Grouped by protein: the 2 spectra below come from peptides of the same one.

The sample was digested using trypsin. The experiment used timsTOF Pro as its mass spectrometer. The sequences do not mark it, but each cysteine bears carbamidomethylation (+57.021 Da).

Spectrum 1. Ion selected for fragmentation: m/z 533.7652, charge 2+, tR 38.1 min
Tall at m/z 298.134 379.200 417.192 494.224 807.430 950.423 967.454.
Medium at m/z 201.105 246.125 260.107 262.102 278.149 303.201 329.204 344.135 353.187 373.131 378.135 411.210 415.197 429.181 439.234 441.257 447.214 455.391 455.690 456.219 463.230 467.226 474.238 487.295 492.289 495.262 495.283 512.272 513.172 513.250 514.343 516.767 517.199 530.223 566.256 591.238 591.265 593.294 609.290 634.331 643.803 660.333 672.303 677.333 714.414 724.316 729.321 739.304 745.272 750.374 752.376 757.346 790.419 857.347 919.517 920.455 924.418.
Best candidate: VCLTVDTMK (99%)
Fragment matches: 260.107 (b2) | 278.149 (y2) | 379.200 (y3) | 456.219 (b4-H2O) | 474.238 (b4) | 494.224 (y4) | 593.294 (y5) | 807.430 (y7) | 950.423 (y8-NH3) | 967.454 (y8)

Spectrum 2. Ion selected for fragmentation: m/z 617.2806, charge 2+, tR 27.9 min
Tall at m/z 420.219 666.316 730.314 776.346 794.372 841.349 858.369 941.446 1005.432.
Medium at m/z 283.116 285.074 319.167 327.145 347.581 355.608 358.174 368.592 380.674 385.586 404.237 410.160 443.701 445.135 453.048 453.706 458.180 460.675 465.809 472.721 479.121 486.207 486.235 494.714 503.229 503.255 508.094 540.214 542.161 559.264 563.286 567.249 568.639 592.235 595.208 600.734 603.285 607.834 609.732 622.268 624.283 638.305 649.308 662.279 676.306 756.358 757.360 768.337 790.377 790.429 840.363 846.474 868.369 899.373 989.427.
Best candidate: EVFQYM[+15.9949]TGSR (99%)
Fragment matches: 319.167 (y3) | 358.174 (b3-H2O) | 420.219 (y4) | 486.235 (b4-H2O) | 494.714 (y8-NH3 2+) | 503.229 (y8 2+) | 503.255 (y5-CH4SO) | 567.249 (y5) | 666.316 (y6-CH4SO) | 730.314 (y6) | 794.372 (y7-CH4SO) | 840.363 (y7-H2O) | 841.349 (y7-NH3) | 858.369 (y7) | 1005.432 (y8)

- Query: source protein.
  Uncharacterized protein (A0A8C9XQK7, Sander lucioperca).

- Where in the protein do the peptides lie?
  VCLTVDTMK (305-313), EVFQYMTGSR (365-374).

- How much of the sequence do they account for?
  The coverage comes to 19 of 443 residues, or 4%.